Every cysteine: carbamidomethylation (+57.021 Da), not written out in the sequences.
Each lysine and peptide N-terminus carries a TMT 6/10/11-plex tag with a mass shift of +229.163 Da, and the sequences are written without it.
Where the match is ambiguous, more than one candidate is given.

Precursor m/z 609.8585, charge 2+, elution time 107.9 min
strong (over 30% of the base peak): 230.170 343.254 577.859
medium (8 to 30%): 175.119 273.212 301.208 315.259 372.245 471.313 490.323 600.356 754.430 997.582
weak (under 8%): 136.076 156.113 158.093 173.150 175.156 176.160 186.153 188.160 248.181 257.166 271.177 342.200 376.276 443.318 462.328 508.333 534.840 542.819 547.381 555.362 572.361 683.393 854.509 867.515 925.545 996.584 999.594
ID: AAVEM[Oxidation]ALLR
Confidence in the match: 99%
Chemical formula: C50[13C]4H96N13[15N]O15S
Monoisotopic mass: 1217.7005 Da
Error: +1.6 ppm
Matched intensity: 60%
Protein: 6,7-dimethyl-8-ribityllumazine synthase (EMIHUDRAFT_434395, R1DZ98)
Order taken from the database: M5-L8
Interpreted peaks:
y1-NH3 158.093
y1 175.119
intact tag 230.170
y2-NH3 271.177
a1 273.212
b1 301.208
b2 372.245
a3 443.318
b3 471.313
y5-CH4SO 555.362
a4 572.361
p-CH4SO²⁺ 577.859
b4 600.356
b5-CH4SO 683.393
b6-CH4SO 754.430
y8-CH4SO 854.509
b7-CH4SO 867.515

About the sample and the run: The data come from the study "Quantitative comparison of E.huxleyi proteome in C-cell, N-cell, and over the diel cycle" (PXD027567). Sample origin: Emiliania huxleyi. The digestion used trypsin. Precursors were fragmented using HCD; instrument: Q Exactive HF.